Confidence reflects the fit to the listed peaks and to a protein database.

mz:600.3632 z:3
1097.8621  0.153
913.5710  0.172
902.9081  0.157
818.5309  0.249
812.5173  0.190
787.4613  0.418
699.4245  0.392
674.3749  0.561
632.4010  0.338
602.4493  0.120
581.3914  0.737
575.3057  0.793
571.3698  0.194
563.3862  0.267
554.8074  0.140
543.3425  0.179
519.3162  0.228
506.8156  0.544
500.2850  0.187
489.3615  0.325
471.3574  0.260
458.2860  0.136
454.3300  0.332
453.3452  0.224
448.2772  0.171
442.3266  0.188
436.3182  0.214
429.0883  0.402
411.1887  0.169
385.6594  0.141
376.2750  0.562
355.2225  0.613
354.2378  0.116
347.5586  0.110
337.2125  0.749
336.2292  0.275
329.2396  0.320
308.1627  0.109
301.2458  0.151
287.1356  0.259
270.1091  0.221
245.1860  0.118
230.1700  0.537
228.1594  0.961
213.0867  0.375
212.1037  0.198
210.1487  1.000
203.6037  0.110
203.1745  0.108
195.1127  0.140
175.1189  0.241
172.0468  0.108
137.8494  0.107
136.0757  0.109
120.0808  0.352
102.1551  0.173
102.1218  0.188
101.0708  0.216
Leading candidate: (+229.16)-MVDVIPPSEILK(+229.16)
Match probability: 99%
Elemental formula: C77[13C]8H145N15[15N]2O22S; Calculated mass: 1798.0680 Da; Precursor error: -0.1 ppm; Bonds covered: 8 of 11; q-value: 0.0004
Ions assigned: b3 = 575.3057 | y1 = 376.2750 | b4 = 674.3749 | y7^2+ = 506.8156 | whole tag = 230.1700 | b5 = 787.4613 | y2 = 489.3615 | y5 = 818.5309 | int. PPSE = 411.1887 | y6^2+ = 458.2860 | y3 = 602.4493 | y2^2+ = 245.1860

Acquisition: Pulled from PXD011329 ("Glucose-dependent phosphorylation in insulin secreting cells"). The sample is from Rattus norvegicus. Experimental condition: strain: INS-1E; material: cell lysate; medium: Krebs-Ringer bicarbonate HEPES buffer; multiplexed conditions: high glucose 16.7 mM and low glucose 2.5 mM at 5, 30 and 60 min. Proteins were proteolysed with trypsin. Data were collected on LTQ Orbitrap Elite.